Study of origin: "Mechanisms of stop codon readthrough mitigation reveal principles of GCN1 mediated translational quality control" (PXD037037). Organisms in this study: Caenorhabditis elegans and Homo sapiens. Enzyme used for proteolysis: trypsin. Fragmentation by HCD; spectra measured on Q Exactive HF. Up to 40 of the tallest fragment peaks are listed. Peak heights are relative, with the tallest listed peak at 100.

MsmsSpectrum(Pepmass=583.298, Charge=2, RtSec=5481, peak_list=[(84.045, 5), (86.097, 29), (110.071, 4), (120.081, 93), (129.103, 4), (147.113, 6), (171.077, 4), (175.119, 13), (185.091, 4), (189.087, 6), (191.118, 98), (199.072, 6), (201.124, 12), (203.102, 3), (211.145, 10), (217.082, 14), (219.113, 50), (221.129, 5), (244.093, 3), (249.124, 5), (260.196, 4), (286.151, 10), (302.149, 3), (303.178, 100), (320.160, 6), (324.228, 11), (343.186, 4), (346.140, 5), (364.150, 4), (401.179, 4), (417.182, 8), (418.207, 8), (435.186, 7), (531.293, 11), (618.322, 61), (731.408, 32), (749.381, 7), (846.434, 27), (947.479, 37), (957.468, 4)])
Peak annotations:
84.045,imm(Q-NH3)
86.097,imm(L/I)
120.081,imm(F)
175.119,y1
189.087,internal-TD-CO
191.118,a2
199.072,internal-TD-H2O
201.124,internal-IS
217.082,internal-TD
219.113,b2
221.129,internal-FT-CO
244.093,internal-DQ
249.124,internal-FT
286.151,y2-NH3
302.149,b3-H2O
303.178,y2
320.160,b3
346.140,internal-FTD-H2O
364.150,internal-FTD
401.179,y3-NH3
417.182,b4-H2O
418.207,y3
435.186,b4
531.293,y4
618.322,y5
731.408,y6
846.434,y7
947.479,y8
Best match: AFTDISLDQR (almost certain)
Elemental formula: C50H80N14O18 | Intensity explained: 91% | Cleavages seen: 8 of 9 | Protein's organism: Caenorhabditis elegans | Termini: one end was not made by the enzyme